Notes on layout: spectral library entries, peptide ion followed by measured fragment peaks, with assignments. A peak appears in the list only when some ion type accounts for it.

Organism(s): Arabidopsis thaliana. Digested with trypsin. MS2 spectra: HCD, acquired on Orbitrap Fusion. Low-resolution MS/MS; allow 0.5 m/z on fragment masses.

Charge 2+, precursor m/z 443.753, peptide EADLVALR
  201.05 200 b2
  270.14 24 y2-H2O
  271.10 115 y2-NH3
  288.19 144 y2
  298.10 225 b3-H2O
  316.10 71 b3
  342.27 76 y3-NH3
  359.30 1000 y3
  360.28 199 y3 13C
  411.16 73 b4-H2O
  441.21 34 y4-NH3
  458.31 896 y4
  459.26 274 y4 13C
  571.36 351 y5
  686.42 498 y6
  687.55 226 y6 13C
  757.50 117 y7
  758.55 32 y7 13C
Posterior probability: 99%

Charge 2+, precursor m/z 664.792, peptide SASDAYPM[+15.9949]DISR
  218.13 34 a3
  246.09 58 b3
  262.15 41 y2
  343.20 120 b4-H2O
  358.26 32 y3-NH3
  361.08 63 b4
  367.92 170 y6^2
  375.22 83 y3
  414.24 137 b5-H2O
  432.21 98 b5
  433.12 30 b5 13C
  449.18 40 y7^2
  490.27 42 y4
  567.26 31 a6
  577.12 77 b6-H2O
  595.20 39 b6
  637.26 39 y5
  734.39 1000 y6
  735.39 342 y6 13C
  897.39 215 y7
  898.36 144 y7 13C
  968.48 135 y8
  969.37 60 y8 13C
  1083.42 96 y9
  1084.41 30 y9 13C
  1170.50 91 y10
  1171.38 54 y10 13C
Posterior probability: 99%

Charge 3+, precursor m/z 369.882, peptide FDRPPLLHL
  210.14 133 b3^2
  251.15 557 y2-H2O
  269.18 1000 y2
  296.87 64 y5^2
  382.28 142 y3
  419.21 282 b3
  423.26 76 y7^2
  480.90 176 y8^2
  495.36 81 y4
  516.35 116 b4
  592.38 86 y5
  689.40 151 y6
  690.48 70 y6 13C
  726.42 89 b6
Posterior probability: 99%

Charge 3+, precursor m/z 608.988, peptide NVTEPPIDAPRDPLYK
  214.06 175 b2
  297.14 48 b3-H2O
  310.14 90 y2
  315.18 38 b3
  423.26 57 y3
  426.13 29 b4-H2O
  461.42 102 y12^3
  520.37 214 y4
  521.49 87 y4 13C
  594.70 84 y10^2
  643.06 228 y11^2
  683.09 118 y12-NH3^2
  691.45 1000 y12^2
  806.43 55 y14^2
  888.48 54 y7
  889.35 25 y7 13C
  959.49 71 y8
  960.49 41 y8 13C
  1074.53 63 y9
  1075.56 33 y9 13C
  1284.70 73 y11
  1285.61 69 y11 13C
  1381.74 28 y12
Posterior probability: 99%

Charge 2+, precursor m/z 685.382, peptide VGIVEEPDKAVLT
  233.14 927 y2
  242.16 167 a3
  270.16 890 b3
  369.31 262 b4
  372.18 157 y7^2
  498.27 200 b5
  627.25 302 b6
  676.38 183 parent-H2O^2
  743.42 697 y7
  744.48 224 y7 13C
  872.59 279 y8
  967.51 165 b9
  1001.51 414 y9
  1002.52 250 y9 13C
  1038.53 804 b10
  1100.57 320 y10
  1101.41 226 y10 13C
  1137.58 1000 b11
  1138.57 764 b11 13C
Posterior probability: 99%